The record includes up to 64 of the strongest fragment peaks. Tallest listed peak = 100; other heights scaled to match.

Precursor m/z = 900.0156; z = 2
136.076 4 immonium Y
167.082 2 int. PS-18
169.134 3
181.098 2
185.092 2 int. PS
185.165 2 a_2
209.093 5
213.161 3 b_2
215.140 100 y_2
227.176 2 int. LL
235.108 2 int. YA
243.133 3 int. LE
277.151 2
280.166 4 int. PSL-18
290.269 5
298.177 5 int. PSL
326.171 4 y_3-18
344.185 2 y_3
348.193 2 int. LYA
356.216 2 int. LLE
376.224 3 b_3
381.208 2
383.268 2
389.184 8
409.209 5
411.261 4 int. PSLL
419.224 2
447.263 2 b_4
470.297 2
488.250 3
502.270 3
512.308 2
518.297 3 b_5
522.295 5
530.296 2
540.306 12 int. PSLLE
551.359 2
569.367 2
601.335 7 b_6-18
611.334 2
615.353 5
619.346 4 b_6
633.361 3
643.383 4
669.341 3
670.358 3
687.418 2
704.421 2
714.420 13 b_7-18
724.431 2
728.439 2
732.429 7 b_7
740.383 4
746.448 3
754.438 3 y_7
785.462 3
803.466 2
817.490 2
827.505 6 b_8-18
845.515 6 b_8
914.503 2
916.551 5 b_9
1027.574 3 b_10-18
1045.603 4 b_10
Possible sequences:
1. VLYAATLLAEPSLLEPV (confidence 0.99)
PTMs: none; Formula: C85H139N17O25; Bond coverage: 11 of 16; Protein: Elongation factor 2 (SMACR_00852, A0A8S9A7J5); Location: 713-729; Protein's organism: Sordaria macrospora; Cleavage: one end was not made by the enzyme

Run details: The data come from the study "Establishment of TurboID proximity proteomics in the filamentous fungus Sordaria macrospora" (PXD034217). The sample was sourced from Sordaria macrospora. The sample: material: mycelium; medium: Sordaria Westergaard's medium with 50 nM biotin and 40 mg/L arginine; time: 4 days growth; treatment: biotin boost 10 µM, 30 min; extract: biotin affinity purification (Strep-Tactin). The protease here was trypsin. Instrument: Q Exactive HF. The software merged each recognised isotope cluster into one peak at charge 1.